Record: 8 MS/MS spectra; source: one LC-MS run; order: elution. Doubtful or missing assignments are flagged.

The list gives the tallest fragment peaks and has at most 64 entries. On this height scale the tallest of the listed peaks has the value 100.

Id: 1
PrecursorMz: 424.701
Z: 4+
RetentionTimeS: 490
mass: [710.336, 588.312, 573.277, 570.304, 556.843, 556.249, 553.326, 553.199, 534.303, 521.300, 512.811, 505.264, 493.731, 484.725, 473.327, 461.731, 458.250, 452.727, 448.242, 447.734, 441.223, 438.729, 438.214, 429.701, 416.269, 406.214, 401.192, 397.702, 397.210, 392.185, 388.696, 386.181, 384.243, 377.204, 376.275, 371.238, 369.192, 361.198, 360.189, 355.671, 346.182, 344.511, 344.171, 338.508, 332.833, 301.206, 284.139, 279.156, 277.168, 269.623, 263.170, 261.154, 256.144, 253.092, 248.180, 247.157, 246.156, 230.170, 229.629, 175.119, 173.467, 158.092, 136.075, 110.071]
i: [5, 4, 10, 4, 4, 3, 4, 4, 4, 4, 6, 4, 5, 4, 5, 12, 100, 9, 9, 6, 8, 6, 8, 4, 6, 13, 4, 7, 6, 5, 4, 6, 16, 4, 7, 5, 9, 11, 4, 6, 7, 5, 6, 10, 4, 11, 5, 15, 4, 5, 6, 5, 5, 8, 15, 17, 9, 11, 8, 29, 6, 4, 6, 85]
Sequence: (tmt)-AM(ox)HTN(deam)GQHDPWR [very likely, 95%]
Mods: a TMT 6/10/11-plex tag on the N-terminus, oxidation on M2 and deamidation on N5
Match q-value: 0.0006
From protein: Serine-type peptidase-like protein (CTHT_0045610, G0S9E9)
Organism: Chaetomium thermophilum
Assigned peaks:
110.07 → Imm-H
158.09 → y1-NH3
175.12 → y1
229.63 → y3 2+
230.17 → intact tag
253.09 → internal HD
256.14 → internal PW-CO
284.14 → internal PW
301.21 → b1
344.17 → y2-NH3
355.67 → y5 2+
361.20 → y2
384.24 → b2-CH4SO
392.19 → b5-H2O 2+
401.19 → b5 2+
429.70 → b6 2+
441.22 → y3-NH3
448.24 → b2
458.25 → y3
484.73 → b7-H2O 2+
493.73 → b7 2+
521.30 → b3-CH4SO
556.25 → y9 2+
573.28 → y4
710.34 → y5

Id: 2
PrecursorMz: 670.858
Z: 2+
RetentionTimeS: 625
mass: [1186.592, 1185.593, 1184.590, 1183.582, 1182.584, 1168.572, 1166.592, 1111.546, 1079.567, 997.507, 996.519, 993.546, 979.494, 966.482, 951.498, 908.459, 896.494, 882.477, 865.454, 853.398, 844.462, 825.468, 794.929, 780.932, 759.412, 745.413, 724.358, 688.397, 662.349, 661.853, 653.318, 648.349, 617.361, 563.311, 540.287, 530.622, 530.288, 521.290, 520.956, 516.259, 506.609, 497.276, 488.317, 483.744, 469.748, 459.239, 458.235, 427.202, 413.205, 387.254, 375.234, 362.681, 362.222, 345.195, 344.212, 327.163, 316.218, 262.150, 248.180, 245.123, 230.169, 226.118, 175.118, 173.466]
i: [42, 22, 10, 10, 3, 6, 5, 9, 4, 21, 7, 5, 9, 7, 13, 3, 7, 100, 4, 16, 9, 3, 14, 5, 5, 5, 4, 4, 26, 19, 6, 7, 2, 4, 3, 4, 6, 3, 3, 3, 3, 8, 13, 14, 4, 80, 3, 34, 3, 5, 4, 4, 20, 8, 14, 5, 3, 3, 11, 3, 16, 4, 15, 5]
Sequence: (tmt)-NN(deam)GHAEILSR [near certain, 99%]
Mods: a TMT 6/10/11-plex tag on the N-terminus and deamidation on N2
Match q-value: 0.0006
From protein: NAD-specific glutamate dehydrogenase (CTHT_0027020, G0S6V6)
Organism: Chaetomium thermophilum
Assigned peaks:
175.12 → y1
230.17 → intact tag
245.12 → y2-NH3
262.15 → y2
316.22 → a1
344.21 → b1
362.68 → b5 2+
375.23 → y3
427.20 → b6 2+
459.24 → b2
483.74 → b7 2+
488.32 → y4
516.26 → b3
540.29 → b8 2+
617.36 → y5
653.32 → b4
661.85 → precursor-H2O 2+
662.35 → precursor-NH3 2+
688.40 → y6
724.36 → b5
853.40 → b6
865.45 → y8-NH3
882.48 → y8
966.48 → b7
979.49 → y9-H2O
997.51 → y9
1079.57 → b8
1166.59 → b9

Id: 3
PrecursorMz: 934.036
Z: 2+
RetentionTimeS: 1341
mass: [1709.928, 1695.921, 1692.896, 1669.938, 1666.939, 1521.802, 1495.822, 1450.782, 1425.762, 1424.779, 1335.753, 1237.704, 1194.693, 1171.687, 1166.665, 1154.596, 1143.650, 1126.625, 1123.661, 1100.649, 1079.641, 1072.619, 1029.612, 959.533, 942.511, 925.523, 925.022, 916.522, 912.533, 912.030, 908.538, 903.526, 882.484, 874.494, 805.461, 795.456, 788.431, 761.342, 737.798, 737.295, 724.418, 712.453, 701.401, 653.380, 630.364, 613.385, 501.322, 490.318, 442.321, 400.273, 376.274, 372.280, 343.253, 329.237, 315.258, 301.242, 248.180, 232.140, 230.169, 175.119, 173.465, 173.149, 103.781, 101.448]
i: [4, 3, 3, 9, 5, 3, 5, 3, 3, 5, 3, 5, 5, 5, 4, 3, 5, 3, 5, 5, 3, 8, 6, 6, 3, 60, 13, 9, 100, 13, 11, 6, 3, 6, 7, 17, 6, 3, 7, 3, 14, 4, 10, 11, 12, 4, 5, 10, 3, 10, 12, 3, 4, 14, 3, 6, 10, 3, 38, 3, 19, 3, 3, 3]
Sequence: (tmt)-LVGNVGNTFANSSK(tmt) selected as M+1 [toss-up, 45%]
Assigned peaks:
230.17 → intact tag
315.26 → a1
343.25 → b1
376.27 → y1
442.32 → b2
613.39 → b4
712.45 → b5
882.48 → y6
1154.60 → y9

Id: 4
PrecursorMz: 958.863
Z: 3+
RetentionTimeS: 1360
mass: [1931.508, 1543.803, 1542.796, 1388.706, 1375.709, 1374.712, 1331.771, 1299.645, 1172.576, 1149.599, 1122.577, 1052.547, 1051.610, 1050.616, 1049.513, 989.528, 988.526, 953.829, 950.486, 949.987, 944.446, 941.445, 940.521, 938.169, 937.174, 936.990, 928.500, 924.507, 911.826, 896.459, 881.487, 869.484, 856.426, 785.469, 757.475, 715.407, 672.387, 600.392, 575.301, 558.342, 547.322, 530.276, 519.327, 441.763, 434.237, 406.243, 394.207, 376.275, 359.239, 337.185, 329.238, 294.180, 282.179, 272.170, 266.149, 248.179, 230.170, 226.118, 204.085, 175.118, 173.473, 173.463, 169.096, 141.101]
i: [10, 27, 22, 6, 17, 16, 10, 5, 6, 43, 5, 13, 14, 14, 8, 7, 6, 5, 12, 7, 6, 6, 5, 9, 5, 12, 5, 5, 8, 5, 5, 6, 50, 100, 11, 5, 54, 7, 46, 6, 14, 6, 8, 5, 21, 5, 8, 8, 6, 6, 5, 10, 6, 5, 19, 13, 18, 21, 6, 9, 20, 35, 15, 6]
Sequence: (tmt)-VAASNIPPAPAIPAPQPPVPGSPSQQR selected as M+1 [very likely, 90%]
Mods: a TMT 6/10/11-plex tag on the N-terminus
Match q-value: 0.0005
From protein: Class E vacuolar protein-sorting machinery protein HSE1 (CTHT_0042300, G0SAH4)
Organism: Chaetomium thermophilum
Assigned peaks:
141.10 → internal PA-CO
169.10 → internal PA
175.12 → y1
226.12 → internal PQ
230.17 → intact tag
266.15 → internal PPA
282.18 → internal PAI
294.18 → internal PPV
329.24 → b1
337.19 → internal PAPA
394.21 → internal PAPQ
434.24 → internal PPAPA
547.32 → internal PPAPAI
558.34 → b4
575.30 → y11 2+
672.39 → b5
757.48 → a6
785.47 → b6
856.43 → y8
1050.62 → b9
1051.61 → b9 M+1
1052.55 → y10
1149.60 → y11
1374.71 → y13
1375.71 → y13 M+1
1542.80 → y15
1543.80 → y15 M+1

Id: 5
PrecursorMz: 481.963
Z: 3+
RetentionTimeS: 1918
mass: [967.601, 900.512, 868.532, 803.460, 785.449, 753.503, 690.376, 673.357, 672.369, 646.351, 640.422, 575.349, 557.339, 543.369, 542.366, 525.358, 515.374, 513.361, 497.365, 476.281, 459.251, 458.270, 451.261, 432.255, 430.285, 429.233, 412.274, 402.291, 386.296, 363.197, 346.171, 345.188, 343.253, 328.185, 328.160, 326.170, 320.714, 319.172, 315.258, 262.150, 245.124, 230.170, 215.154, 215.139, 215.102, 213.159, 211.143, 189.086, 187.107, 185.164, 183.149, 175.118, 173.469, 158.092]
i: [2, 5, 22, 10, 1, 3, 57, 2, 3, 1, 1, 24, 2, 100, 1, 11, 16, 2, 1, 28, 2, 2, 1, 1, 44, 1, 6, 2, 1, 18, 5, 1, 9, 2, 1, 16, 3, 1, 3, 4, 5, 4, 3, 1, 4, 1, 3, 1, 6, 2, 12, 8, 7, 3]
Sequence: (tmt)-ISIPIDVLTSR selected as M+1 [near certain, 99%]
Mods: a TMT 6/10/11-plex tag on the N-terminus
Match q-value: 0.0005
From protein: Putative ER to golgi transport protein (CTHT_0073050, G0SHR0)
Organism: Chaetomium thermophilum
Assigned peaks:
158.09 → y1-NH3
175.12 → y1
183.15 → internal IP-CO
185.16 → internal VL-CO
187.11 → internal DV-CO
189.09 → internal TS
211.14 → internal IP
213.16 → internal VL
215.10 → internal DV
215.14 → internal LT
230.17 → intact tag
245.12 → y2-NH3
262.15 → y2
315.26 → a1
326.17 → internal PID
328.19 → internal IDV
343.25 → b1
345.19 → y3-H2O
346.17 → y3-NH3
363.20 → y3
402.29 → a2
412.27 → b2-H2O
429.23 → internal DVLT
430.29 → b2
458.27 → y4-H2O
459.25 → y4-NH3
476.28 → y4
515.37 → a3
525.36 → b3-H2O
543.37 → b3
557.34 → y5-H2O
575.35 → y5
640.42 → b4
672.37 → y6-H2O
690.38 → y6
753.50 → b5
785.45 → y7-H2O
803.46 → y7
868.53 → b6
900.51 → y8
967.60 → b7

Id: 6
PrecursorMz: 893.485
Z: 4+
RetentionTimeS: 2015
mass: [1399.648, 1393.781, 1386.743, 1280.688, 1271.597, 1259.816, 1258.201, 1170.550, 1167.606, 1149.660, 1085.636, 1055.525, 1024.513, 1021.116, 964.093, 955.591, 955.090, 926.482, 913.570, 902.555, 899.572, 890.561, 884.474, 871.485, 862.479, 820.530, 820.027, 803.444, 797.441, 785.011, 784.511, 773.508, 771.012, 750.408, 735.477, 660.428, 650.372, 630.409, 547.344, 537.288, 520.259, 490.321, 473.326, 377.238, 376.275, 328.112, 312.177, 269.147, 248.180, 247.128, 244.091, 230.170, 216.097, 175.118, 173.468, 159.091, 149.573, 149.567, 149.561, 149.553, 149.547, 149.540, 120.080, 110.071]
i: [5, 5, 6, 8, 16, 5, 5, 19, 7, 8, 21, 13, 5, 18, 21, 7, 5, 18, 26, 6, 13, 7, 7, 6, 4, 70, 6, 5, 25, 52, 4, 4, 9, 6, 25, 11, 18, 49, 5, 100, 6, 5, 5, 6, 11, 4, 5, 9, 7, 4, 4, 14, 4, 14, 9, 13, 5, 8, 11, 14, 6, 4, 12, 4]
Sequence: (tmt)-FIGIIEK(tmt)PLVAWTNEQTDEEFIPQHR selected as M+2 [near certain, 99%]
Mods: a TMT 6/10/11-plex tag on the N-terminus and a TMT 6/10/11-plex tag on K7
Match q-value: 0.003
From protein: polynucleotide adenylyltransferase (CTHT_0029400, G0S852)
Organism: Chaetomium thermophilum
Assigned peaks:
110.07 → Imm-H
120.08 → Imm-F
159.09 → Imm-W
175.12 → y1
216.10 → internal TN
230.17 → intact tag
244.09 → internal NE
269.15 → y4 2+
312.18 → y2
377.24 → b1
490.32 → b2
520.26 → y4-NH3
537.29 → y4
547.34 → b3
630.41 → b7 2+
650.37 → y5
660.43 → b4
735.48 → b9 2+
773.51 → b5
785.01 → b10 2+
797.44 → y6
820.53 → b11 2+
902.56 → b6
913.57 → b12 2+
926.48 → y7
955.09 → b13-H2O 2+
955.59 → b13-H2O 2+ M+1
964.09 → b13 2+
1021.12 → b14 2+
1055.53 → y8
1085.64 → b15 2+
1149.66 → b16 2+
1170.55 → y9
1259.82 → b7
1271.60 → y10
1386.74 → b20 2+
1399.65 → y11

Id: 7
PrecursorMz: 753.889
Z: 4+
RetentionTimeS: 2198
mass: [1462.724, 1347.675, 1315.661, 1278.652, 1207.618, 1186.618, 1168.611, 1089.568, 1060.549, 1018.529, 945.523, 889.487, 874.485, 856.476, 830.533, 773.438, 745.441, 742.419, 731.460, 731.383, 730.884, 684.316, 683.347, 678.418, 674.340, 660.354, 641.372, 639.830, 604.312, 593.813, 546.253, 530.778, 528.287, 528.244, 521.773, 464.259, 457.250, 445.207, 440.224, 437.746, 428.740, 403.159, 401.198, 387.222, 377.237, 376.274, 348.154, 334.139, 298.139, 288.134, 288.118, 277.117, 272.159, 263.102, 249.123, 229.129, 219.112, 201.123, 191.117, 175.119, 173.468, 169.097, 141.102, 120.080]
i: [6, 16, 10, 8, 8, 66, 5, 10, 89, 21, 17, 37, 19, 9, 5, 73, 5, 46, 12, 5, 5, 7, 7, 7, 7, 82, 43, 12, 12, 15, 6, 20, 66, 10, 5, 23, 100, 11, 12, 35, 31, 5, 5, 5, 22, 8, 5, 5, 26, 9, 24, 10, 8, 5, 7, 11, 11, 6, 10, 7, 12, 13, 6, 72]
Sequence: (tmt)-FPGEITADFASLAFEPAEFTLAPGQR selected as M+1 [near certain, 99%]
Mods: a TMT 6/10/11-plex tag on the N-terminus
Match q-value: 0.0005
From protein: Serine-type endopeptidase-like protein (CTHT_0039850, G0S8P3)
Organism: Chaetomium thermophilum
Assigned peaks:
120.08 → Imm-F
141.10 → internal PA-CO
169.10 → internal PA
175.12 → y1
191.12 → internal FA-CO
201.12 → internal SL
219.11 → internal FA
229.13 → y4 2+
249.12 → internal FT
263.10 → internal DF
272.16 → internal ASL
277.12 → internal FE
288.12 → internal TAD
298.14 → internal EPA
334.14 → internal ADF
348.15 → internal AFE
377.24 → b1
440.22 → y4-NH3
445.21 → internal AFEP
457.25 → y4
528.29 → y5
546.25 → internal PAEFT
593.81 → y11 2+
641.37 → y6
660.35 → b4
742.42 → y7
745.44 → a5
773.44 → b5
856.48 → b6-H2O
874.49 → b6
889.49 → y8
945.52 → b7
1018.53 → y9
1060.55 → b8
1089.57 → y10
1168.61 → y11-H2O
1186.62 → y11
1207.62 → b9
1278.65 → b10
1315.66 → y12
1347.68 → b11-H2O
1462.72 → y13

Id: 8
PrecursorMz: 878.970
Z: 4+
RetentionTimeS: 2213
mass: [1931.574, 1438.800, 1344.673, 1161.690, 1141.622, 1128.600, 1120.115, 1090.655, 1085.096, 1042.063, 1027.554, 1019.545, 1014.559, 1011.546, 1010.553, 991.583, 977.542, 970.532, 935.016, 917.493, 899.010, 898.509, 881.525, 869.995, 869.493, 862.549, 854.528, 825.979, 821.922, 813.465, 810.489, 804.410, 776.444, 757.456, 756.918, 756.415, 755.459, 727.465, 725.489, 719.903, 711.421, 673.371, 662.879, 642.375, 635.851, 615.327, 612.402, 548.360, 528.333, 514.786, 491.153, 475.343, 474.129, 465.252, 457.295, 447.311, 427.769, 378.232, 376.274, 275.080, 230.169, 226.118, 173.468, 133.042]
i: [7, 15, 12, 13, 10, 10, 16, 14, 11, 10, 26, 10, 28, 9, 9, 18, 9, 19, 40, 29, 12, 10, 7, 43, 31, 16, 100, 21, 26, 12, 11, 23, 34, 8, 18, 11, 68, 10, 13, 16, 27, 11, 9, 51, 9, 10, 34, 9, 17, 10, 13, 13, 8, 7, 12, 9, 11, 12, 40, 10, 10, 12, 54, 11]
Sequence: (tmt)-NIANLVC(cam)NTDLNAMSVINYAVEHLHVK(tmt) selected as M+2 [near certain, 99%]
Mods: a TMT 6/10/11-plex tag on the N-terminus, carbamidomethylation on C7 and a TMT 6/10/11-plex tag on K27
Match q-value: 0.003
From protein: Carbonic anhydrase (CTHT_0017790, G0S2M7)
Organism: Chaetomium thermophilum
Assigned peaks:
133.04 → Imm-C(cam)
230.17 → intact tag
275.08 → internal C(cam)N
376.27 → y1
457.30 → b2
475.34 → y2
491.15 → internal C(cam)NTD
528.33 → b3
612.40 → y3
642.38 → b4
662.88 → y9 2+
719.90 → y10 2+
725.49 → y4
727.47 → a5
755.46 → b5
776.44 → y11 2+
825.98 → y12 2+
854.53 → b6
862.55 → y5
869.49 → y13 2+
870.00 → y13 2+ M+1
935.02 → y14 2+
970.53 → y15 2+
991.58 → y6
1014.56 → b7
1027.55 → y16 2+
1090.66 → y7
1128.60 → b8
1161.69 → y8
1344.67 → b10
1438.80 → y10

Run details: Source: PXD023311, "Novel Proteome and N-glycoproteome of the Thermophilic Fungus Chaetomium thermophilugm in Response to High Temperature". Sample organism: Thermochaetoides thermophila. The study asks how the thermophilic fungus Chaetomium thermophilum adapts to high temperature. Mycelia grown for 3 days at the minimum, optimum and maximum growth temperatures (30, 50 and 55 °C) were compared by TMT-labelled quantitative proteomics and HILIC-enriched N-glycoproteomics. Recorded for this sample: strain: CGMCC 3.17990; material: mycelium; medium: CCM medium; time: 3 days growth; temperature: 30, 50 and 55 °C mixed in one TMT set; fraction: 7. The protein sample was treated with trypsin for digestion. Tandem mass spectra were obtained on Q Exactive Plus by means of HCD fragmentation.